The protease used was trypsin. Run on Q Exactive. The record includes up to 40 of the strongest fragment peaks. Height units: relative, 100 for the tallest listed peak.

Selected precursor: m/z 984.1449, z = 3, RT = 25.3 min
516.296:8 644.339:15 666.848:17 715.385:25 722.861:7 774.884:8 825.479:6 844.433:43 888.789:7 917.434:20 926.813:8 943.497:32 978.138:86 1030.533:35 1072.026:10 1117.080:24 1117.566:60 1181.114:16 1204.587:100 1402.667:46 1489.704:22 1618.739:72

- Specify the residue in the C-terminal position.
  R = arginine.

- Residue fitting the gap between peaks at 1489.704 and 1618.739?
  The interval measures 129.035 and matches glutamate (E), residue mass 129.043.

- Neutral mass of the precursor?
  2949.413 Da, found by subtracting 1.00728 from the m/z and multiplying the difference by 3.

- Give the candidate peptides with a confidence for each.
  [Acetyl]-MDATEQSLRQSLSEKSSSVEAQGNAVR
Conf.: firm

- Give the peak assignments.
  y5 516.296, y6 +Q 644.339, y7 +A 715.385, y8 +E 844.433, y9 +V 943.497, y10 +S 1030.533, y11 +S 1117.566, y12 +S 1204.587, y13(2+) +K 666.848, y15(2+) +SE 774.884, y21(2+) 1117.080, y22(2+) +Q 1181.114, b12 1402.667, b13 +S 1489.704, b14 +E 1618.739, b16(2+) +KS 917.434, y14-17(2+) 722.861, precursor-18(3+) 978.138

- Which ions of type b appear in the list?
  b12, b13, b14 and b16.

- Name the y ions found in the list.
  y5, y6, y7, y8, y9, y10, y11, y12, y13, y15, y21 and y22.

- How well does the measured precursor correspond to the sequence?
  The calculated m/z is 984.1439, so the error is +1.0 ppm.

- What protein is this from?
  Glycine--tRNA ligase, mitochondrial 1 (At1g29880, O23627), residues 40 to 66; number of other genes with the same peptide: 3.